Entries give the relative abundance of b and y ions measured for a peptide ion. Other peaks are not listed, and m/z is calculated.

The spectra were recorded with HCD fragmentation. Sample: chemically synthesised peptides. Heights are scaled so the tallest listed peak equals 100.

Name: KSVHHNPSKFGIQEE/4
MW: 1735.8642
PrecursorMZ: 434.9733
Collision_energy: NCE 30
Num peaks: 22
148.060 100 y(1)
216.134 3 b(2)
277.103 3 y(2)
295.164 15 b(5)²⁺
315.203 2 b(3)
352.185 83 b(6)²⁺
400.712 4 b(7)²⁺
407.216 9 b(11)³⁺
429.211 3 y(11)³⁺
444.228 37 b(8)²⁺
444.911 55 b(12)³⁺
452.262 28 b(4)
487.597 12 b(13)³⁺
508.275 12 b(9)²⁺
517.761 2 y(9)²⁺
530.611 11 b(14)³⁺
575.267 13 y(5)
581.809 8 b(10)²⁺
589.320 27 b(5)
610.320 16 b(11)²⁺
703.363 16 b(6)
887.448 10 b(8)

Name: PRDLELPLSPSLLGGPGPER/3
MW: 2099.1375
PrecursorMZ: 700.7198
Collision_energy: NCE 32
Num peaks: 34
175.119 4 y(1)
254.161 2 b(2)
278.148 5 y(5)²⁺
306.659 2 y(6)²⁺
362.703 4 b(6)²⁺
391.711 2 y(8)²⁺
401.214 3 y(3)
411.229 22 b(7)²⁺
458.236 3 y(4)
467.771 3 b(8)²⁺
482.272 2 b(4)
511.287 9 b(9)²⁺
540.296 20 y(11)²⁺
555.289 18 y(5)
559.814 4 b(10)²⁺
583.812 4 y(12)²⁺
603.330 7 b(11)²⁺
611.315 16 b(5)
612.310 29 y(6)
659.872 4 b(12)²⁺
669.331 100 y(7)
688.880 3 y(14)²⁺
724.399 51 b(6)
782.416 43 y(8)
821.452 2 b(7)
895.500 12 y(9)
934.536 22 b(8)
982.532 14 y(10)
1021.568 30 b(9)
1079.584 33 y(11)
1166.616 11 y(12)
1205.652 4 b(11)
1279.700 2 y(13)
1318.737 5 b(12)

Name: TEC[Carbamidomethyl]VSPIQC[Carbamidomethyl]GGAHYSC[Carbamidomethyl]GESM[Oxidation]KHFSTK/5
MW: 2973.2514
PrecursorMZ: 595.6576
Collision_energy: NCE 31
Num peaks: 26
147.113 24 y(1)
207.111 4 y(5)³⁺
231.098 24 b(2)
248.160 16 y(2)
335.193 20 y(3)
391.128 27 b(3)
482.261 25 y(4)
490.197 18 b(4)
491.245 16 y(8)²⁺
572.249 12 y(14)³⁺
577.229 61 b(5)
584.277 18 y(10)²⁺
619.320 27 y(5)
633.942 53 y(17)³⁺
664.292 6 y(11)²⁺
674.281 63 b(6)
687.285 100 y(18)³⁺
707.808 20 y(12)²⁺
729.972 22 y(19)³⁺
747.415 10 y(6)
767.666 12 y(20)³⁺
787.365 16 b(7)
789.340 24 y(13)²⁺
857.869 18 y(14)²⁺
950.409 18 y(17)²⁺
1030.425 12 y(18)²⁺

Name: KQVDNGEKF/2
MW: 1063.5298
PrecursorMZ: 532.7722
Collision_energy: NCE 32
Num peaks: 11
166.086 18 y(1)
294.181 64 y(2)
356.229 29 b(3)
471.256 25 b(4)
594.288 43 y(5)
642.321 18 b(6)
709.315 25 y(6)
771.363 100 b(7)
808.384 75 y(7)
899.458 14 b(8)
936.442 46 y(8)

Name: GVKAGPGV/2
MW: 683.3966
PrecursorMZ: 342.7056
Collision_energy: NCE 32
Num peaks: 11
118.086 22 y(1)
157.097 10 b(2)
175.108 6 y(2)
272.160 42 y(3)
329.182 31 y(4)
356.229 4 b(4)
400.219 7 y(5)
413.251 30 b(5)
510.303 8 b(6)
528.314 100 y(6)
567.325 6 b(7)

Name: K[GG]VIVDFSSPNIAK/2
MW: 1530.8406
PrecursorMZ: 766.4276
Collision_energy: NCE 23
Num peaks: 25
147.113 6 y(1)
218.150 15 y(2)
331.234 2 y(3)
342.214 64 b(2)
455.298 71 b(3)
539.282 3 y(10)²⁺
542.330 18 y(5)
554.366 37 b(4)
601.314 2 b(10)²⁺
629.362 13 y(6)
657.856 3 b(11)²⁺
669.393 20 b(5)
693.375 5 b(12)²⁺
716.394 18 y(7)
816.461 12 b(6)
863.462 25 y(8)
903.493 9 b(7)
978.489 55 y(9)
990.525 10 b(8)
1077.557 90 y(10)
1190.642 100 y(11)
1201.621 2 b(10)
1289.710 5 y(12)
1314.705 10 b(11)
1385.742 4 b(12)

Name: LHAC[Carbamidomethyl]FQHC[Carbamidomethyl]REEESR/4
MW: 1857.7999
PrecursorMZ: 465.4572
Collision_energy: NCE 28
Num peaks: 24
175.119 3 y(1)
251.150 32 b(2)
262.151 10 y(2)
322.187 3 b(3)
368.161 8 y(8)³⁺
391.194 3 y(3)
403.194 5 y(6)²⁺
447.198 3 b(10)³⁺
447.706 1 b(7)²⁺
459.870 4 y(10)³⁺
482.218 5 b(4)
483.209 25 y(7)²⁺
513.214 18 y(11)³⁺
520.236 3 y(4)
533.226 1 b(12)³⁺
536.893 100 y(12)³⁺
551.738 47 y(8)²⁺
582.579 48 y(13)³⁺
615.768 10 y(9)²⁺
629.286 4 b(5)
689.302 27 y(10)²⁺
757.345 3 b(6)
769.317 9 y(11)²⁺
804.836 5 y(12)²⁺

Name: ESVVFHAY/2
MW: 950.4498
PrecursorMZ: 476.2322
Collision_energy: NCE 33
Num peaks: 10
182.081 19 y(1)
217.082 16 b(2)
253.118 8 y(2)
316.150 4 b(3)
318.661 10 y(5)²⁺
390.177 100 y(3)
537.246 83 y(4)
636.314 59 y(5)
735.382 11 y(6)
822.414 3 y(7)

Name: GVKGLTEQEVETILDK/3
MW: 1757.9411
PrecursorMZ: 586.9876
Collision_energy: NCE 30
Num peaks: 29
147.113 15 y(1)
262.140 26 y(2)
278.676 1 b(6)²⁺
285.192 7 b(3)
295.181 1 y(5)²⁺
342.214 6 b(4)
343.198 3 b(7)²⁺
359.703 1 y(6)²⁺
375.224 39 y(3)
407.227 8 b(8)²⁺
409.237 7 y(7)²⁺
455.298 38 b(5)
471.748 18 b(9)²⁺
488.308 15 y(4)
521.282 4 b(10)²⁺
537.787 4 y(9)²⁺
556.345 31 b(6)
585.804 2 b(11)²⁺
589.356 52 y(5)
636.328 2 b(12)²⁺
685.388 48 b(7)
718.398 100 y(6)
813.446 40 b(8)
817.467 67 y(7)
942.489 62 b(9)
946.509 34 y(8)
1041.557 8 b(10)
1074.568 7 y(9)
1170.600 1 b(11)

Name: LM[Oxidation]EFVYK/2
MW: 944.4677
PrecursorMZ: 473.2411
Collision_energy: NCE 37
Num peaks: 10
147.113 61 y(1)
261.127 26 b(2)
310.176 100 y(2)
390.169 15 b(3)
409.245 26 y(3)
537.238 6 b(4)
556.313 23 y(4)
636.306 1 b(5)
685.356 22 y(5)
832.391 16 y(6)

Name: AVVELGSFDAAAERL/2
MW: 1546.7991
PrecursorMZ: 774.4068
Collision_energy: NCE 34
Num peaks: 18
171.113 54 b(2)
270.181 32 b(3)
288.203 11 y(2)
399.224 26 b(4)
417.246 5 y(3)
488.283 11 y(4)
512.308 2 b(5)
559.320 11 y(5)
630.357 44 y(6)
745.384 19 y(7)
892.452 17 y(8)
979.484 23 y(9)
1036.506 100 y(10)
1131.568 2 b(12)
1149.590 40 y(11)
1260.611 6 b(13)
1278.632 26 y(12)
1377.701 11 y(13)

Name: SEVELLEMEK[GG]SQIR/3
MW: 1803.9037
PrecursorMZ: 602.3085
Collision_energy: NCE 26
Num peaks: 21
175.119 14 y(1)
217.082 91 b(2)
288.203 8 y(2)
316.150 14 b(3)
373.219 5 y(5)²⁺
416.262 7 y(3)
445.193 9 b(4)
503.294 27 y(4)
558.277 5 b(5)
567.782 11 y(8)²⁺
624.324 37 y(9)²⁺
671.361 2 b(6)
680.866 42 y(10)²⁺
745.388 59 y(11)²⁺
794.922 100 y(12)²⁺
800.404 3 b(7)
859.443 3 y(13)²⁺
874.474 21 y(6)
1005.515 23 y(7)
1134.557 22 y(8)
1247.641 8 y(9)

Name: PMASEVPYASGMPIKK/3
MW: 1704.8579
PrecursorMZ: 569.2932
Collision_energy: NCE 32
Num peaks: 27
147.113 10 y(1)
229.101 18 b(2)
243.176 2 y(4)²⁺
275.208 14 y(2)
300.138 20 b(3)
380.723 11 y(7)²⁺
416.241 7 y(8)²⁺
485.345 47 y(4)
497.773 2 y(9)²⁺
516.212 49 b(5)
546.299 48 y(10)²⁺
595.834 4 y(11)²⁺
615.281 100 b(6)
616.385 6 y(5)
673.407 21 y(6)
703.871 2 y(13)²⁺
712.333 10 b(7)
739.390 5 y(14)²⁺
760.439 55 y(7)
804.910 3 y(15)²⁺
831.476 62 y(8)
875.397 11 b(8)
994.539 26 y(9)
1090.487 2 b(11)
1091.592 38 y(10)
1190.660 1 y(11)
1221.528 1 b(12)

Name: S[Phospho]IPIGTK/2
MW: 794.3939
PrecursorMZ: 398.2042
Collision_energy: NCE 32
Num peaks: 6
147.113 8 y(1)
248.160 5 y(2)
258.163 69 y(5)²⁺
305.182 39 y(3)
418.266 20 y(4)
515.319 100 y(5)